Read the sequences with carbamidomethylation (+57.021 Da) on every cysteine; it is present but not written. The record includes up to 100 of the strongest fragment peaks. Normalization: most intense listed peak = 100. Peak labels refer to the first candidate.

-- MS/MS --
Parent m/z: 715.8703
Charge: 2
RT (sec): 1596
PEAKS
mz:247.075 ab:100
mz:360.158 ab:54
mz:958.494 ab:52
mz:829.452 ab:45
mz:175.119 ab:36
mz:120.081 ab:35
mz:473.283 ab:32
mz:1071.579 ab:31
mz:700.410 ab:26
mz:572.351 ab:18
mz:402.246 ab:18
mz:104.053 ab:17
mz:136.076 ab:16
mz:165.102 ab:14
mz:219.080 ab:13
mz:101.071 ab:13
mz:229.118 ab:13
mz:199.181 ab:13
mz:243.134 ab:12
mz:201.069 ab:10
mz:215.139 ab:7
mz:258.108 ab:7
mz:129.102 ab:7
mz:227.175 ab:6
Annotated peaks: b2 (247.08) | b3 (360.16) | y9 (958.49) | y8 (829.45) | y1 (175.12) | y5 (473.28) | y10 (1071.58) | y7 (700.41) | y6 (572.35) | y4 (402.25) | Imm-M (104.05) | a2 (219.08) | Imm-Q (101.07) | DL internal (229.12) | LL-CO internal (199.18) | LE internal (243.13) | LE-CO internal (215.14) | EQ internal (258.11) | LL internal (227.18)
First choice: MDLLEEQVAGAVR
Confidence: 0.99
Competing matches: none found
Modifications: none | From protein: EMILIN-1 (Emilin1, Q99K41) | Protein positions: 465-477 | Observed mass: 1429.726 Da

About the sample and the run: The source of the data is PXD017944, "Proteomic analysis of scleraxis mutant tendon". Sampled organism(s): Mus musculus. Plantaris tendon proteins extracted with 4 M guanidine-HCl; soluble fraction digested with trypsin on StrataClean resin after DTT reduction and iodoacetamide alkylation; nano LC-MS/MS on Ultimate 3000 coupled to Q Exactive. Conditions of this sample: material: plantaris tendon; genotype: wild type; treatment: mechanical overload; time: 14 days overload; extract: 4 M guanidine-HCl soluble fraction. Peptides were generated by digestion with trypsin. Data acquired on Q Exactive.